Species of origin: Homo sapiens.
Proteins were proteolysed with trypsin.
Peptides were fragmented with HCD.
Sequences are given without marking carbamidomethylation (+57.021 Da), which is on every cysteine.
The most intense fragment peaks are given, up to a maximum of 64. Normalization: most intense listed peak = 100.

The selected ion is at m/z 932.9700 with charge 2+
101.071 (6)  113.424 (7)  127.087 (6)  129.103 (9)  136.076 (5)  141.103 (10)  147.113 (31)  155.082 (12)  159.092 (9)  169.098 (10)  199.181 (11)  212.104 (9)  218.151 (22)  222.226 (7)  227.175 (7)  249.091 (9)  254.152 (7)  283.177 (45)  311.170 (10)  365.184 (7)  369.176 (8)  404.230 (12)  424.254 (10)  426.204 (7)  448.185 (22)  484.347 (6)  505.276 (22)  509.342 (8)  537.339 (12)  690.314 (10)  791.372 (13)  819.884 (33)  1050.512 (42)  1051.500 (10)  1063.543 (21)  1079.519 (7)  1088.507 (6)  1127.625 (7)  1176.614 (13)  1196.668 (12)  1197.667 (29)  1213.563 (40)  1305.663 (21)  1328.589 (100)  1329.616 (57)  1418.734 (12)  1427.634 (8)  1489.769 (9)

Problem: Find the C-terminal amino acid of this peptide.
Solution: K, lysine.

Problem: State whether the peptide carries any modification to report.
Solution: Yes. Mods: deamidation on N7.

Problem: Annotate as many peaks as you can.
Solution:
1328.589,y11
1050.512,y9
1213.563,y10
819.884,y15++
147.113,y1
505.276,y4
218.151,y2
791.372,y14++
155.082,int(GP)
537.339,b6
404.230,y3
199.181,a2
311.170,int(GPGV)
159.092,immonium W
129.103,y1-H2O
212.104,int(GPG)
369.176,int(PGVN[Deamidated])
509.342,a6
254.152,int(PGV)
227.175,b2
127.087,int(GP-CO)
101.071,immonium Q
136.076,immonium Y

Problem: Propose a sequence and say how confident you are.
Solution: {"LLGPGVN[Deamidated]YSGCQITWAK": 0.99}

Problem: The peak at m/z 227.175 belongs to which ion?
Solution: The peak at m/z 227.175 is b2: the first 2 residues (LL), charge 1+.

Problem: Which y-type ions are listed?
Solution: y1, y2, y3, y4, y9, y10, y11, y14 and y15.

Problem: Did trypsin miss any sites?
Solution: No.

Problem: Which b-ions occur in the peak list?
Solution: b2 and b6.